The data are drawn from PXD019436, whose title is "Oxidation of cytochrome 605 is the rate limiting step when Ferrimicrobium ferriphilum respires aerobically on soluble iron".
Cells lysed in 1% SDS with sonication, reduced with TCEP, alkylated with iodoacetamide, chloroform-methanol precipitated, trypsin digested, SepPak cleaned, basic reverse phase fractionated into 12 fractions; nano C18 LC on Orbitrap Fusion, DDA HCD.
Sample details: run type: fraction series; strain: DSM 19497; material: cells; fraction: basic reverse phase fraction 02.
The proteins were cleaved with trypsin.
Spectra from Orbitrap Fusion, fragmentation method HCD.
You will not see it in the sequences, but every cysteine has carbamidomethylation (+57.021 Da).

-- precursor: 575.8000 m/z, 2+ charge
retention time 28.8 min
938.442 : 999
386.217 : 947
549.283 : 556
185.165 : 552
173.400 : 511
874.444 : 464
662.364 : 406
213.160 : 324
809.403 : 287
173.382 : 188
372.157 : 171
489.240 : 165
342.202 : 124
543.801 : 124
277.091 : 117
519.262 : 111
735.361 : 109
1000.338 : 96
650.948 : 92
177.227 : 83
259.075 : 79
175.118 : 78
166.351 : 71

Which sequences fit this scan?
IVEM[Oxidation]LYPNR 0.99

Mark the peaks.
{"y1": 175.12, "y3": 386.22, "y4": 549.28, "y5": 662.36, "y6": 809.40, "y7": 938.44, "y8^2": 519.26, "b2": 213.16, "b3": 342.20, "b4": 489.24, "y7-CH4SO": 874.44, "a2": 185.17, "precursor-CH4SO^2": 543.80}